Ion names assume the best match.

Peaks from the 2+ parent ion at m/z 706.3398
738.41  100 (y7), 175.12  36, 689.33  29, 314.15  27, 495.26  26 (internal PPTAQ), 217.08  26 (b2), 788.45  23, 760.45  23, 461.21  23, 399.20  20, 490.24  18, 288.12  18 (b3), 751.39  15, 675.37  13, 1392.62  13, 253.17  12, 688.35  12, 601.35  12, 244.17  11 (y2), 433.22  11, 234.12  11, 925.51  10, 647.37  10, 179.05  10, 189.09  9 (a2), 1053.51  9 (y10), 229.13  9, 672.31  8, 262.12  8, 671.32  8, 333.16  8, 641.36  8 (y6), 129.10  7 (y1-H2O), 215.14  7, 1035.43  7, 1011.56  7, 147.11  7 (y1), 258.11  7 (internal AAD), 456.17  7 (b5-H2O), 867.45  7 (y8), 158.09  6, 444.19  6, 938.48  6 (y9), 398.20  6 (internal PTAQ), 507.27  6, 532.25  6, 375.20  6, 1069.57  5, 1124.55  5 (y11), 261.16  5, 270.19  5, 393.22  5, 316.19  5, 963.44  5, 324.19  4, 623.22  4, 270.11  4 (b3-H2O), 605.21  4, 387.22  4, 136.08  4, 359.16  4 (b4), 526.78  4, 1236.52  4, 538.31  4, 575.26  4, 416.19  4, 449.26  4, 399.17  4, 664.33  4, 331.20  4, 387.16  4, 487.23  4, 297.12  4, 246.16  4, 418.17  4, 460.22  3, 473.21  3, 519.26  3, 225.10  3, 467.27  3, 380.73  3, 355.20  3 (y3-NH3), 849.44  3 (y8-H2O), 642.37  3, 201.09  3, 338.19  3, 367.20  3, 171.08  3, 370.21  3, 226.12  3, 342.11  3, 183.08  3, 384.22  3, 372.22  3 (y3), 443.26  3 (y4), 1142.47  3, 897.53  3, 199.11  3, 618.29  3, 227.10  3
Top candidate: SEAADAEPPTAQPK
Assignment confidence: 99%
Chemical formula: C59H94N16O24; Error: +1.7 ppm; Intensity explained: 32%; Protein match: CSD domain-containing protein (g.25797, A0A1B6GKQ3); Measured neutral mass: 1410.665 Da; Residues the ladder does not order: S1-E2, P9-T10
Apparently also in the isolation window: LRPGNHLHSGYC[Carbamidomethyl], 2+, precursor 705.84. Ions: y1 (179.05) | b2 (270.19) | b5 (538.31) | y5 (623.22) | b6 (675.37) | b7 (788.45) | b8 (925.51)

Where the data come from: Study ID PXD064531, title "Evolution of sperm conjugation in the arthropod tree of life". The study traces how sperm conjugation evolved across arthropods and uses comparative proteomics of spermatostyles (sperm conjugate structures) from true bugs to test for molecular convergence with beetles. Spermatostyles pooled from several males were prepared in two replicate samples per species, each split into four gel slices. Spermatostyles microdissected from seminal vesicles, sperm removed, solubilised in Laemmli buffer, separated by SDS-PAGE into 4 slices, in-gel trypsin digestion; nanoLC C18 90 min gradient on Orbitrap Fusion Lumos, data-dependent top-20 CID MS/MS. Conditions of this sample: organism: Cuerna striata; material: spermatostyles (pooled from several males); extract: SDS-PAGE gel slice, in-gel tryptic digest; fraction: gel slice 3. The proteins were cleaved with trypsin. Analysis was carried out on Orbitrap Fusion Lumos.